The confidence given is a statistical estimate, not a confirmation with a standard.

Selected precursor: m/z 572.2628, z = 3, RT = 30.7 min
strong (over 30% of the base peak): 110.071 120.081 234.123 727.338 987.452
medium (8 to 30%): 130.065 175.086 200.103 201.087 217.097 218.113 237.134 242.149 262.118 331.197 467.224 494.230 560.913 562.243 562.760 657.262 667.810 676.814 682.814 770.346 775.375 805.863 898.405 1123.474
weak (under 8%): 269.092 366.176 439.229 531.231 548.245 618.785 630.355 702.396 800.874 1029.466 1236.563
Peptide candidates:
* NFTEVHPDYGSHIQA (confidence 99%)
Theoretical neutral mass: 1713.7747 Da
Backbone bonds with an ion: 8 of 14
Species: Homo sapiens
Observed mass: 1713.767 Da
Order not shown by the fragments: E4-V5, P7-D8, Y9-H12, Q14-A15
Interpreted peaks: [(234.123, "a2"), (727.338, "y13^2+"), (987.452, "y9"), (120.081, "immonium F"), (110.071, "immonium H"), (218.113, "y2"), (200.103, "y2-H2O"), (467.224, "int. TEVH"), (494.230, "y9^2+"), (262.118, "b2"), (676.814, "y12^2+"), (201.087, "y2-NH3"), (562.760, "y10^2+"), (237.134, "int. VH"), (657.262, "int. PDYGSH"), (242.149, "int. IQ"), (775.375, "y7"), (667.810, "y12-H2O^2+"), (331.197, "y3"), (800.874, "y14^2+"), (366.176, "int. EVH")]

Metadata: Taxonomy: Homo sapiens. Sample conditions: clinical group: histologically normal; time: adult; material: liver; extract: basic reversed-phase peptide fractionation; method: basic reversed-phase fractionation, LTQ Orbitrap Velos; fraction: 18. Acquired with HCD fragmentation.